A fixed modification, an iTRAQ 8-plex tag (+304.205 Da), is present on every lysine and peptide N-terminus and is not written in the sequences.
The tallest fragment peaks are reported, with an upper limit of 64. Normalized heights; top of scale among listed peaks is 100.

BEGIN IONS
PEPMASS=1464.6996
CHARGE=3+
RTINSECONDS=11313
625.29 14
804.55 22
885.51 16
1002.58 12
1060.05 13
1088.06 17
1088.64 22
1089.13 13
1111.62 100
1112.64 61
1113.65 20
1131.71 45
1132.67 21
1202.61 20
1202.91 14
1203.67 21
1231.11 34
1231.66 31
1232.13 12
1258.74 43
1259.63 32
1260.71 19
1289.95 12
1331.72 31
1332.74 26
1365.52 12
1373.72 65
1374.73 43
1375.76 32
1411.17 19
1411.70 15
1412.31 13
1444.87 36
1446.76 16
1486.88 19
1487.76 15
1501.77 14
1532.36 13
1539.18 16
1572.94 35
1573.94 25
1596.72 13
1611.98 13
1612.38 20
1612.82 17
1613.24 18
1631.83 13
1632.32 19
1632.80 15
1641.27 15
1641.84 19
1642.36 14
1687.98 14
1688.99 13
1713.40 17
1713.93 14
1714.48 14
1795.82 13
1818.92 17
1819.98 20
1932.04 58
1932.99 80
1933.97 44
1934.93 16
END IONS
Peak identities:
  625.29 y5
  804.55 b5
  885.51 y7
  1002.58 b7
  1111.62 y9
  1112.64 y9 13C
  1131.71 b8
  1132.67 b8 13C
  1202.61 b9
  1258.74 y10
  1259.63 y10 13C
  1331.72 b10
  1332.74 b10 13C
  1373.72 y11
  1374.73 y11 13C
  1444.87 b11
  1486.88 y12
  1487.76 y12 13C
  1572.94 b12
  1573.94 b12 13C
  1687.98 b13
  1818.92 b14
  1819.98 b14 13C
  1932.04 b15
  1932.99 b15 13C
Peptide call: SLGQNPTEAELQDMINEVDADGNGTIDFPEFLTMM(+15.99)AR with an M+2 precursor
Certainty: 0.50
Not ruled out: SLGQNPTEAELQDMINEVDADGNGTIDFPEFLTM(+15.99)MAR with an M+2 precursor (prob. 0.35); something unlisted (prob. 0.15)

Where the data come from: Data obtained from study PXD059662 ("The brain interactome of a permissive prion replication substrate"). The origin of the sample is Mus musculus. Sample details: material: brain; treatment: in vivo formaldehyde crosslinking (transcardiac perfusion); extract: anti-PrP immunoprecipitation eluate (HuM-D18 Fab), tryptic peptides. Proteins were digested with trypsin. Acquisition: CID on Orbitrap Fusion. Fragment m/z values are accurate only to about 0.5.